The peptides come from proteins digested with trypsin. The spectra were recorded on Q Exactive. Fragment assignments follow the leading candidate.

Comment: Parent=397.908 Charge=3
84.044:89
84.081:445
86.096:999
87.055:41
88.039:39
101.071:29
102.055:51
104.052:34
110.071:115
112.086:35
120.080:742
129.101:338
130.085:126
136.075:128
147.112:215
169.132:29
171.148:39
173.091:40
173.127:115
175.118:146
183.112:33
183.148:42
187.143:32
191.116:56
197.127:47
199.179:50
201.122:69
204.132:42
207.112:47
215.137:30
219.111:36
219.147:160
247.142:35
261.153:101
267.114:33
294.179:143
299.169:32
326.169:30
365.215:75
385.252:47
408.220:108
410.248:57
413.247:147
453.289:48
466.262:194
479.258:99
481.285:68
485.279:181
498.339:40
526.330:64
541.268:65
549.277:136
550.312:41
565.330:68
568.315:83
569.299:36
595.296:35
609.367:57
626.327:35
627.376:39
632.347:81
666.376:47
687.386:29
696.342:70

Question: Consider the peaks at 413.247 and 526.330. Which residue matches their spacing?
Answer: A gap of 113.083 fits leucine or isoleucine (L/I), residue mass 113.084.

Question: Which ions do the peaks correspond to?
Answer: 84.081 -> Imm-K-NH3, 86.096 -> Imm-L/I, 120.080 -> Imm-F, 129.101 -> y1-H2O, 130.085 -> y1-NH3, 147.112 -> y1, 173.091 -> int(TA), 173.127 -> int(TV-CO), 183.112 -> y3²⁺, 187.143 -> int(LT-CO), 191.116 -> int(AF-CO), 197.127 -> int(LT-H2O), 201.122 -> int(TV), 215.137 -> int(LT), 219.111 -> int(AF), 294.179 -> y2, 299.169 -> int(GGAL), 365.215 -> y3, 385.252 -> a5, 413.247 -> b5, 466.262 -> y4, 498.339 -> a6, 526.330 -> b6, 565.330 -> y5, 609.367 -> b7-H2O, 627.376 -> b7, 666.376 -> y6

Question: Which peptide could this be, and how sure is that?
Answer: KVGGALTVTAFK (confidence 99%)
Likely interfering peptide: RPVGASFAFGGK (3+, m/z 398.55): 204.132 -> y2, 261.153 -> y3, 408.220 -> y4, 410.248 -> b4, 479.258 -> y5, 481.285 -> b5, 568.315 -> b6, 626.327 -> y6